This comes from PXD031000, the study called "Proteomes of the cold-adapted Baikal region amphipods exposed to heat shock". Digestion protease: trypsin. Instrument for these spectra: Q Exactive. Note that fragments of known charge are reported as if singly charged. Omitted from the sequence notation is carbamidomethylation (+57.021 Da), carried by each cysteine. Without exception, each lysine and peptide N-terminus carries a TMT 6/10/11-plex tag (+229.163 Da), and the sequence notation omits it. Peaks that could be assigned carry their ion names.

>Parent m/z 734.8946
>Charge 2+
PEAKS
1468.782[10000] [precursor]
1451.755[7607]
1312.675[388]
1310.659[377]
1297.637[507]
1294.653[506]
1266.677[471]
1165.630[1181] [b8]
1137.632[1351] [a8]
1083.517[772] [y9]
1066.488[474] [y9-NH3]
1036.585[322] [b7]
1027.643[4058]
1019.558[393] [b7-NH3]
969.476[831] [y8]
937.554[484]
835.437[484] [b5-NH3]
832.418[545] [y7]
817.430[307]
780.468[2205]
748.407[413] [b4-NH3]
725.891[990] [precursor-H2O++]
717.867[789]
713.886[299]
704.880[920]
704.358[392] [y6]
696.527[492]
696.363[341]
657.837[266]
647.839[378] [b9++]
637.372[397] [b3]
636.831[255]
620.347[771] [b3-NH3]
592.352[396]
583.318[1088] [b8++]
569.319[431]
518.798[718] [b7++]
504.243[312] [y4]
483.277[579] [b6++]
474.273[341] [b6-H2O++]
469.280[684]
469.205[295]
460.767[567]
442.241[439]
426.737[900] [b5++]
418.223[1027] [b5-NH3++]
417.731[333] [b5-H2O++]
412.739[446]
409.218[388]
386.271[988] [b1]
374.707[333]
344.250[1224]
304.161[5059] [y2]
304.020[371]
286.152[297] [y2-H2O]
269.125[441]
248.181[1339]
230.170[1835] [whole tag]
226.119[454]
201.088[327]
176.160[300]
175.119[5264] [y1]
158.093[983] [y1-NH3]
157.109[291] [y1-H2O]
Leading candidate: RNHQSIAEER
Confidence: very high, 99%
Mods: only the fixed ones
Formula: C57[13C]4H102N21[15N]O20
Calculated mass: 1467.7745 Da
Mass error: +0.1 ppm
Intensity explained: 58%
Order not shown by the fragments: none